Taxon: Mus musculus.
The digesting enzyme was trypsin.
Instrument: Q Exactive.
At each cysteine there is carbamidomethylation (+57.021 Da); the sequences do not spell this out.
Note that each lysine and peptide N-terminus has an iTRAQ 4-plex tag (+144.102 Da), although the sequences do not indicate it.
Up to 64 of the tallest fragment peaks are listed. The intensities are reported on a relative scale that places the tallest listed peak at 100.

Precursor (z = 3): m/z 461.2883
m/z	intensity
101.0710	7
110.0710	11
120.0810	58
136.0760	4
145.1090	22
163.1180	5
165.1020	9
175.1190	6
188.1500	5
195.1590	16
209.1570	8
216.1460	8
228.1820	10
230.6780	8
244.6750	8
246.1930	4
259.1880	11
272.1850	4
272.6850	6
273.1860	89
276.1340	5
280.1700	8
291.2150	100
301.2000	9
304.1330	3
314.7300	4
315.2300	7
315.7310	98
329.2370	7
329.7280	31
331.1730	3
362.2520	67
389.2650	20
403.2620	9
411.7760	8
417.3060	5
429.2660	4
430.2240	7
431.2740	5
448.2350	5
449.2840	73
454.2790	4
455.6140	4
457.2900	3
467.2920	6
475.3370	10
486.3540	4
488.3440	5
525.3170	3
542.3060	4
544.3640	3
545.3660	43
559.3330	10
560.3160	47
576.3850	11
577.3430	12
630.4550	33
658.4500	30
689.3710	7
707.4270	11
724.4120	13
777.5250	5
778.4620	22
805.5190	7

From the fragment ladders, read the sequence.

At charge 3+, a precursor m/z of 461.2883 gives a neutral mass of 1380.843 Da.

We read the y series from the C-terminus, starting from water plus a proton (19.018):
y1 291.2150: +272.1972 = K(+144.10)
y2 362.2520: +71.0370 = A
y3 449.2840: +87.0320 = S
y4 577.3430: +128.0590 = Q
y5 724.4120: +147.0690 = F
The whole peptide (MH+) lies 657.44 above the last y ion, matching residues left unassigned

b series (read from the N-terminus; start 1.007, a proton):
b1 417.3060: +416.2987 = K(+144.10) with the terminal +144.10
b2 488.3440: +71.0380 = A
b3 545.3660: +57.0220 = G
b4 658.4500: +113.0840 = L/I
b5 805.5190: +147.0690 = F

The matching peptide is KAGIFQSAK; 1380.845 Da is its calculated mass. The ladders do not distinguish L from I.

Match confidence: 0.99
Interpreted peaks: 291.2150 -> y1, 273.1860 -> b3++, 449.2840 -> y3, 362.2520 -> y2, 120.0810 -> Imm-F, 560.3160 -> y4-NH3, 545.3660 -> b3, 630.4550 -> a4, 329.7280 -> b4++, 658.4500 -> b4, 145.1090 -> intact tag, 724.4120 -> y5, 577.3430 -> y4, 559.3330 -> y4-H2O, 403.2620 -> b5++, 209.1570 -> b1++, 280.1700 -> y4-H2O++, 244.6750 -> b2++, 805.5190 -> b5, 101.0710 -> Imm-Q, 467.2920 -> b6++, 276.1340 -> FQ internal, 488.3440 -> b2, 777.5250 -> a5, 417.3060 -> b1, 431.2740 -> y3-H2O, 455.6140 -> precursor-NH3+++